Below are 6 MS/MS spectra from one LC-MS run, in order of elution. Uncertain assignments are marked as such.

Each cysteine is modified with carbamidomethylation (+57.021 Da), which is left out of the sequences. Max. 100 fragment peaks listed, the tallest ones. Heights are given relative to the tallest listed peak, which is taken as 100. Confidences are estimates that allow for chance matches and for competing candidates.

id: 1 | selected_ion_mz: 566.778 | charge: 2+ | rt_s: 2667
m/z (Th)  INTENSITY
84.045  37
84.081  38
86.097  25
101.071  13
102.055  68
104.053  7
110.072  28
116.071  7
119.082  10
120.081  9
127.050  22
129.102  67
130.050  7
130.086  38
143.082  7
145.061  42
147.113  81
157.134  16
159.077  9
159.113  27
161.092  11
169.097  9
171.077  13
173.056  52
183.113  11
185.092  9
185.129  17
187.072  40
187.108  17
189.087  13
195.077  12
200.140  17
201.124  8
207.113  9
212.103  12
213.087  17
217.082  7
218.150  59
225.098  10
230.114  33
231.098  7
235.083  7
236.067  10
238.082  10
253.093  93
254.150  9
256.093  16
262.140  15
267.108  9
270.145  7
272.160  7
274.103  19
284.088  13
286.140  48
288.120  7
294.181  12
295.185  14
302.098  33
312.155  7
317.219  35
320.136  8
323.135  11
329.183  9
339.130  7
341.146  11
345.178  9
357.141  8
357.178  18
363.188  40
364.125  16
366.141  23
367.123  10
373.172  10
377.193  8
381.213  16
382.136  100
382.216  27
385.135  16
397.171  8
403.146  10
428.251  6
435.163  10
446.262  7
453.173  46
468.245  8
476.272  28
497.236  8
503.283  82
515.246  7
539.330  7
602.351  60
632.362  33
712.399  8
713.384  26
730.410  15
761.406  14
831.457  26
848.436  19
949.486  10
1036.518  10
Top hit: N(+0.98)GETQVGEVAK (99%)
Assigned peaks: [(84.045, "immonium E-H2O"), (84.081, "immonium K-NH3"), (101.071, "immonium Q"), (102.055, "immonium E"), (129.102, "y(1)-H2O"), (130.086, "y(1)-NH3"), (145.061, "a(2)"), (147.113, "y(1)"), (173.056, "b(2)"), (200.140, "y(2)-H2O"), (201.124, "y(2)-NH3"), (218.150, "y(2)"), (274.103, "a(3)"), (284.088, "b(3)-H2O"), (286.140, "int. VGE"), (288.120, "int. GET"), (302.098, "b(3)"), (317.219, "y(3)"), (329.183, "int. TQV"), (357.178, "int. GEVA"), (385.135, "b(4)-H2O"), (403.146, "b(4)"), (428.251, "y(4)-H2O"), (446.262, "y(4)"), (503.283, "y(5)"), (602.351, "y(6)"), (712.399, "y(7)-H2O"), (713.384, "y(7)-NH3"), (730.410, "y(7)"), (831.457, "y(8)")]

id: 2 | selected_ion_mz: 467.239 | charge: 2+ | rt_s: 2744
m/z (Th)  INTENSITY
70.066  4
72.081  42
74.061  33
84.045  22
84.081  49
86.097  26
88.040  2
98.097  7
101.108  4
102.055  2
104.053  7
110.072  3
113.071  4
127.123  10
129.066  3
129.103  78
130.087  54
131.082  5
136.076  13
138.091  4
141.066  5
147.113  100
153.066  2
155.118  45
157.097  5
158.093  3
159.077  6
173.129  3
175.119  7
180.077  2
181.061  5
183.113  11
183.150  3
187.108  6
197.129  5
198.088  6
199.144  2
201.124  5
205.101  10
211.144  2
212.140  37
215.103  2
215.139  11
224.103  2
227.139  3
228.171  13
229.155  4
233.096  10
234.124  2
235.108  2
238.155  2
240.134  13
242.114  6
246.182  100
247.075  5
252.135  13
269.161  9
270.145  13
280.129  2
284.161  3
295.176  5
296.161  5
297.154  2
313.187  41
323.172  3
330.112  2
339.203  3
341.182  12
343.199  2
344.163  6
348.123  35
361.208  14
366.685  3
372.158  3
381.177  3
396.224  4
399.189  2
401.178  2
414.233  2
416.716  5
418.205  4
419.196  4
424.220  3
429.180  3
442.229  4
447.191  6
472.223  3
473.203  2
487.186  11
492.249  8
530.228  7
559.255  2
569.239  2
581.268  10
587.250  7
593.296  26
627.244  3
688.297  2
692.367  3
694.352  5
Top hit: TGT(-18.01)VTMDVK (80%); alternatively T(-18.01)GTVTMDVK (10%)
The site of the modification is ambiguous.
Assigned peaks for the first candidate: [(72.081, "immonium V"), (74.061, "a(1)"), (84.081, "immonium K-NH3"), (88.040, "immonium D"), (101.108, "immonium K"), (104.053, "immonium M"), (129.103, "y(1)-H2O"), (130.087, "y(1)-NH3"), (131.082, "a(2)"), (141.066, "b(2)-H2O"), (147.113, "y(1)"), (159.077, "b(2)"), (224.103, "b(3)-H2O"), (228.171, "y(2)-H2O"), (229.155, "y(2)-NH3"), (240.134, "int. GT(-18.01)V"), (242.114, "b(3)"), (246.182, "y(2)"), (284.161, "int. T(-18.01)VT"), (297.154, "y(5)^2"), (313.187, "a(4)"), (323.172, "b(4)-H2O"), (330.112, "int. TMD-H2O"), (341.182, "b(4)"), (343.199, "y(3)-H2O"), (348.123, "int. TMD"), (361.208, "y(3)"), (414.233, "a(5)"), (416.716, "y(8)^2"), (424.220, "b(5)-H2O"), (442.229, "b(5)"), (447.191, "int. VTMD"), (492.249, "y(4)"), (593.296, "y(5)"), (688.297, "b(7)"), (692.367, "y(6)")]

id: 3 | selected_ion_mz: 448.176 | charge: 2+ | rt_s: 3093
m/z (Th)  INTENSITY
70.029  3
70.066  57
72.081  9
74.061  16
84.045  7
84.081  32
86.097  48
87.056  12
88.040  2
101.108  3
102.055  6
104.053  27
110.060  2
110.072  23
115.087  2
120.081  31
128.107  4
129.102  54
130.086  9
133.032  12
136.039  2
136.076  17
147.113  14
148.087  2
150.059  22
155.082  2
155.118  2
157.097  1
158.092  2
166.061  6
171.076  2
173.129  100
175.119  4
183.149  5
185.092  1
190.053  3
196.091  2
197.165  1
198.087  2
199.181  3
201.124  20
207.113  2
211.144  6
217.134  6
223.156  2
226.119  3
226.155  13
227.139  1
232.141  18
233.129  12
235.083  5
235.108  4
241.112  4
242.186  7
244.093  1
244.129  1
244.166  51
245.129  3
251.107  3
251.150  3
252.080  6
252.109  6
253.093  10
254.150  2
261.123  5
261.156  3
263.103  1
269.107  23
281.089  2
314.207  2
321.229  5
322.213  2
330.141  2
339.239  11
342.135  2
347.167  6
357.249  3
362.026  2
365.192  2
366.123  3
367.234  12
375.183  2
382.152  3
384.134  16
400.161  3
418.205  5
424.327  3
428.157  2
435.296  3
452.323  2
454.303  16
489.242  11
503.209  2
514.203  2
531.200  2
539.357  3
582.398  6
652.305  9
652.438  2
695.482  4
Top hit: MHDFNTM (35%)
Assigned peaks: [(74.061, "immonium T"), (87.056, "immonium N"), (88.040, "immonium D"), (104.053, "immonium M"), (110.072, "immonium H"), (120.081, "immonium F"), (150.059, "y(1)"), (241.112, "a(2)"), (251.107, "y(2)"), (269.107, "b(2)"), (366.123, "b(3)-H2O"), (384.134, "b(3)"), (503.209, "a(4)"), (531.200, "b(4)")]

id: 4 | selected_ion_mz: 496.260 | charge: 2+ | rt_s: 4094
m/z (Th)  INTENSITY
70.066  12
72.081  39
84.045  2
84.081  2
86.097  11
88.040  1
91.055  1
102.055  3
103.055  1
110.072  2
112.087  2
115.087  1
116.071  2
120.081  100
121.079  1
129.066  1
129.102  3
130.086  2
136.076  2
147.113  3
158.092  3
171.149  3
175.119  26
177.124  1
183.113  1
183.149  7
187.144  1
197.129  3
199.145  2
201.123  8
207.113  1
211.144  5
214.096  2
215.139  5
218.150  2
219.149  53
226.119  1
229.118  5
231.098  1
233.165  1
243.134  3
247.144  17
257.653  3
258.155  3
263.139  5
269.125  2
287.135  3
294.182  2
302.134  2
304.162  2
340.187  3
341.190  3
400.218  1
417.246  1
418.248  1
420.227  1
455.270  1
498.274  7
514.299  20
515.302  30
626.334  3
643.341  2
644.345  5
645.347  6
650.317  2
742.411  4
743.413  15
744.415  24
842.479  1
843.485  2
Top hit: EIVTEAMAK (80%)
Assigned peaks: [(72.081, "immonium V"), (84.045, "immonium E-H2O"), (84.081, "immonium K-NH3"), (86.097, "immonium L/I"), (102.055, "a(1)"), (129.102, "y(1)-H2O"), (130.086, "y(1)-NH3"), (147.113, "y(1)"), (201.123, "y(2)-NH3"), (215.139, "a(2)"), (218.150, "y(2)"), (243.134, "b(2)"), (420.227, "y(4)"), (650.317, "y(6)")]

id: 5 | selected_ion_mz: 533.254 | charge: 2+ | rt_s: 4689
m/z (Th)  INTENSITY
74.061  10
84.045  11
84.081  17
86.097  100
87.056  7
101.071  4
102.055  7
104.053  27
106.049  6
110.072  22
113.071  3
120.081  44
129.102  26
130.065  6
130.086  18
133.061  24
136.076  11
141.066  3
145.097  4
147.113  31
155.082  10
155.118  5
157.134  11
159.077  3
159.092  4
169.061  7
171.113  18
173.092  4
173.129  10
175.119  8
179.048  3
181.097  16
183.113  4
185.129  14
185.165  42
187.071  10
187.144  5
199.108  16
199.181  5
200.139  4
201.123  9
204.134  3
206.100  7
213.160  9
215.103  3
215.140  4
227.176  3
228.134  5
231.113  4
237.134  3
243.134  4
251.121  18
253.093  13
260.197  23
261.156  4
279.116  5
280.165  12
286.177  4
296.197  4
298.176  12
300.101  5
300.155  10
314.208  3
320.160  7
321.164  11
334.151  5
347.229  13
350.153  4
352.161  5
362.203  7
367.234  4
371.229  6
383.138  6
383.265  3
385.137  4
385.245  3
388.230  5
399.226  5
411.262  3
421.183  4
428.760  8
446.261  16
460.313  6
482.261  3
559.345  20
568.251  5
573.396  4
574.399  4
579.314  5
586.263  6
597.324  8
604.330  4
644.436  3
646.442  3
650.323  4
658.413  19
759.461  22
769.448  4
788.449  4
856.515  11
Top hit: HDVSFFTVN (35%)
Assigned peaks: [(74.061, "immonium T"), (87.056, "immonium N"), (110.072, "immonium H"), (120.081, "immonium F"), (133.061, "y(1)"), (215.103, "y(2)-NH3"), (253.093, "b(2)"), (334.151, "b(3)-H2O"), (352.161, "b(3)"), (421.183, "b(4)-H2O"), (568.251, "b(5)-H2O"), (586.263, "b(5)")]

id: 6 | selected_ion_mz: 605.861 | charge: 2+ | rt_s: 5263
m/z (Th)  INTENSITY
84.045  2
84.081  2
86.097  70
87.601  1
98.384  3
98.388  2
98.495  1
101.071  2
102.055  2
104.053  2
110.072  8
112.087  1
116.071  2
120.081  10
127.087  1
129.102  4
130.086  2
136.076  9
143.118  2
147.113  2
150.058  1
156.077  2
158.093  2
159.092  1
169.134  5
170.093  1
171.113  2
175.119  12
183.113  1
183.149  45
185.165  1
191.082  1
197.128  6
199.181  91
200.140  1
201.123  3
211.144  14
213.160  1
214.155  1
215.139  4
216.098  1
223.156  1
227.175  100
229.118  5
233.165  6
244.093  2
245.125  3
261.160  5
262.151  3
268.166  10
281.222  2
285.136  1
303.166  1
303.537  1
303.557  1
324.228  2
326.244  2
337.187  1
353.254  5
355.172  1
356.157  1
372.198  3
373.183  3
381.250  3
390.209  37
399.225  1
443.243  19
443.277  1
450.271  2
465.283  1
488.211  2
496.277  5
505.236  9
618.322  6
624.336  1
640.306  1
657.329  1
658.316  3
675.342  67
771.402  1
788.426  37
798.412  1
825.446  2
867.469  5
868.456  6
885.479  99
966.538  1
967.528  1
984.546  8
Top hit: LLVPLGLDQSR (99%)
Assigned peaks: [(84.045, "immonium Q-NH3"), (86.097, "immonium L/I"), (101.071, "immonium Q"), (112.087, "immonium R-NH3"), (143.118, "int. LG-CO"), (158.093, "y(1)-NH3"), (169.134, "int. VP-CO"), (171.113, "int. LG"), (175.119, "y(1)"), (183.149, "int. PL-CO"), (185.165, "int. LV-CO"), (197.128, "int. VP"), (199.181, "a(2)"), (201.123, "int. LD-CO"), (211.144, "int. PL"), (213.160, "int. LV"), (216.098, "int. QS"), (227.175, "b(2)"), (229.118, "int. LD"), (244.093, "int. DQ"), (245.125, "y(2)-NH3"), (262.151, "y(2)"), (268.166, "int. PLG"), (326.244, "b(3)"), (372.198, "y(3)-H2O"), (373.183, "y(3)-NH3"), (381.250, "int. PLGL"), (390.209, "y(3)"), (399.225, "int. LGLD"), (443.243, "y(8)^2"), (488.211, "y(4)-NH3"), (496.277, "int. PLGLD"), (505.236, "y(4)"), (618.322, "y(5)"), (624.336, "int. PLGLDQ"), (657.329, "y(6)-H2O"), (658.316, "y(6)-NH3"), (675.342, "y(6)"), (771.402, "y(7)-NH3"), (788.426, "y(7)"), (867.469, "y(8)-H2O"), (868.456, "y(8)-NH3"), (885.479, "y(8)"), (966.538, "y(9)-H2O"), (967.528, "y(9)-NH3"), (984.546, "y(9)")]

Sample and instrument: Organism: Staphylococcus aureus. Sample conditions: strain: SA191REV (sequence type 239); material: cells; medium: LB. Protein cleavage by trypsin. Acquisition instrument: Q Exactive HF.